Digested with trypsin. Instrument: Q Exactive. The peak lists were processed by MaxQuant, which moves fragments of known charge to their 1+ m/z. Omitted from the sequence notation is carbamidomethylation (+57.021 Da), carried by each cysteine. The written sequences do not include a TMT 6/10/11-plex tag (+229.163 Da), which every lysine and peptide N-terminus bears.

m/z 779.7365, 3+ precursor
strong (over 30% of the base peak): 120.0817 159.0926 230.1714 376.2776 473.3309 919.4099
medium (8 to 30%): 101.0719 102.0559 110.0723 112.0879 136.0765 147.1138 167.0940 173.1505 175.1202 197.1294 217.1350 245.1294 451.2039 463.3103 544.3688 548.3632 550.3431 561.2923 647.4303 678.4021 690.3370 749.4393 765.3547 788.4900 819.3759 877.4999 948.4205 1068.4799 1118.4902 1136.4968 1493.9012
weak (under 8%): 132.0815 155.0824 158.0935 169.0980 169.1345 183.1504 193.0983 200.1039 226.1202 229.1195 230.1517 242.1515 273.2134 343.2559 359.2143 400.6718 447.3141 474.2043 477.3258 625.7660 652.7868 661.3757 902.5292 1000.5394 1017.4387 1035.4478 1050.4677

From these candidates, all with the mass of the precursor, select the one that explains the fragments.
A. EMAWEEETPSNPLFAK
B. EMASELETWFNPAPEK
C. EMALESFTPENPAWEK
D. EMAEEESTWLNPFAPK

Candidate D, EMAEEESTWLNPFAPK.

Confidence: 0.99
Explained peaks: 376.28: y1 +K | 473.33: y2 +P | 544.37: y3 +A | 788.49: y5 +PF | 902.53: y6 +N | 359.21: b1 +E | 561.29: b3 +MA | 690.34: b4 +E | 819.38: b5 +E | 948.42: b6 +E | 1035.45: b7 +S | 1136.50: b8 +T | 1017.44: b7-H2O | 1118.49: b8-H2O | 169.10: int AP | 217.14: int PF-CO | 245.13: int PF | 102.06: imm. E | 120.08: imm. F | 159.09: imm. W | 230.17: tag ion